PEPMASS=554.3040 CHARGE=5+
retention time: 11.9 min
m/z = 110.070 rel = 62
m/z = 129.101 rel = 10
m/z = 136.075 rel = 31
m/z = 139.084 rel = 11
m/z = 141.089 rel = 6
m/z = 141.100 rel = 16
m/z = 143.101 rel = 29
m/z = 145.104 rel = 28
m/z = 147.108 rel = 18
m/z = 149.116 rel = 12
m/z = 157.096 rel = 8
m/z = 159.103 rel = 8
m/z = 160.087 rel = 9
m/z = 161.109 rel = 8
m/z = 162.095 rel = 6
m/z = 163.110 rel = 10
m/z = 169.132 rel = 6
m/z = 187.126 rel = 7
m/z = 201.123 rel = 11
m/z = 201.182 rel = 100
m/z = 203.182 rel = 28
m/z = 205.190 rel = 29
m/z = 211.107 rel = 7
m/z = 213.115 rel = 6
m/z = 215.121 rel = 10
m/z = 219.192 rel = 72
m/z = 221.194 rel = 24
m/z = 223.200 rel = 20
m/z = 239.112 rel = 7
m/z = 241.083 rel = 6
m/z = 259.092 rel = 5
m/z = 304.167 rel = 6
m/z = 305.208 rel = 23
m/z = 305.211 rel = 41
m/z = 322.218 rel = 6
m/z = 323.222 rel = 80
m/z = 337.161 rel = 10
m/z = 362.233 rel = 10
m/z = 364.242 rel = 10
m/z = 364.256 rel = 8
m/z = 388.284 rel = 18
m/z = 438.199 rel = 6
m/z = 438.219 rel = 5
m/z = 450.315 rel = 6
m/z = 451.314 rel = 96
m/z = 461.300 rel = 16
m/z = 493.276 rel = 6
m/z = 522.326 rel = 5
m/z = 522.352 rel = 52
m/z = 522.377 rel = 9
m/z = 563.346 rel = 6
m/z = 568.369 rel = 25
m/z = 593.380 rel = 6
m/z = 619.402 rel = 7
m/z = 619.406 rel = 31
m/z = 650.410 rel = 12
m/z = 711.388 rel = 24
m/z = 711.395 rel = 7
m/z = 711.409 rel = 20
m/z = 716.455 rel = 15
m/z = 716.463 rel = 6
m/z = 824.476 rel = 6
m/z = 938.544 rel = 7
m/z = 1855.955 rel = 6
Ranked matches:
- [iTRAQ8plex]-KYDLNFK[iTRAQ8plex]EENNNGAAK[iTRAQ8plex] (0.50)
- K[iTRAQ8plex]YDLNFK[iTRAQ8plex]EENNNGAAK[iTRAQ8plex] (0.35)
The peaks do not settle the modification site.
Annotation for the first candidate:
m/z = 110.070 rel = 62 ann = ?
m/z = 129.101 rel = 10 ann = ?
m/z = 136.075 rel = 31 ann = Y immonium
m/z = 139.084 rel = 11 ann = ?
m/z = 141.089 rel = 6 ann = ?
m/z = 141.100 rel = 16 ann = ?
m/z = 143.101 rel = 29 ann = ?
m/z = 145.104 rel = 28 ann = ?
m/z = 147.108 rel = 18 ann = ?
m/z = 149.116 rel = 12 ann = ?
m/z = 157.096 rel = 8 ann = ?
m/z = 159.103 rel = 8 ann = ?
m/z = 160.087 rel = 9 ann = ?
m/z = 161.109 rel = 8 ann = ?
m/z = 162.095 rel = 6 ann = ?
m/z = 163.110 rel = 10 ann = ?
m/z = 169.132 rel = 6 ann = ?
m/z = 187.126 rel = 7 ann = ?
m/z = 201.123 rel = 11 ann = ?
m/z = 201.182 rel = 100 ann = ?
m/z = 203.182 rel = 28 ann = ?
m/z = 205.190 rel = 29 ann = ?
m/z = 211.107 rel = 7 ann = ?
m/z = 213.115 rel = 6 ann = ?
m/z = 215.121 rel = 10 ann = ?
m/z = 219.192 rel = 72 ann = ?
m/z = 221.194 rel = 24 ann = ?
m/z = 223.200 rel = 20 ann = ?
m/z = 239.112 rel = 7 ann = ?
m/z = 241.083 rel = 6 ann = ?
m/z = 259.092 rel = 5 ann = ?
m/z = 304.167 rel = 6 ann = ?
m/z = 305.208 rel = 23 ann = ?
m/z = 305.211 rel = 41 ann = tag ion
m/z = 322.218 rel = 6 ann = ?
m/z = 323.222 rel = 80 ann = ?
m/z = 337.161 rel = 10 ann = ?
m/z = 362.233 rel = 10 ann = ?
m/z = 364.242 rel = 10 ann = ?
m/z = 364.256 rel = 8 ann = ?
m/z = 388.284 rel = 18 ann = ?
m/z = 438.199 rel = 6 ann = ?
m/z = 438.219 rel = 5 ann = ?
m/z = 450.315 rel = 6 ann = ?
m/z = 451.314 rel = 96 ann = y(1)
m/z = 461.300 rel = 16 ann = ?
m/z = 493.276 rel = 6 ann = ?
m/z = 522.326 rel = 5 ann = ?
m/z = 522.352 rel = 52 ann = y(2)
m/z = 522.377 rel = 9 ann = ?
m/z = 563.346 rel = 6 ann = ?
m/z = 568.369 rel = 25 ann = a(2)
m/z = 593.380 rel = 6 ann = ?
m/z = 619.402 rel = 7 ann = ?
m/z = 619.406 rel = 31 ann = ?
m/z = 650.410 rel = 12 ann = y(4)
m/z = 711.388 rel = 24 ann = ?
m/z = 711.395 rel = 7 ann = b(3)
m/z = 711.409 rel = 20 ann = ?
m/z = 716.455 rel = 15 ann = ?
m/z = 716.463 rel = 6 ann = ?
m/z = 824.476 rel = 6 ann = b(4)
m/z = 938.544 rel = 7 ann = ?
m/z = 1855.955 rel = 6 ann = ?

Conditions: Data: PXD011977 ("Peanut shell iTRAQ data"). The sample was prepared from Arachis hypogaea. Experimental condition: run type: fraction series; material: shell; extract: high-pH reversed-phase peptide fraction; itraq channels: mixed treatment conditions. Protein cleavage by trypsin. Instrument | TripleTOF 5600.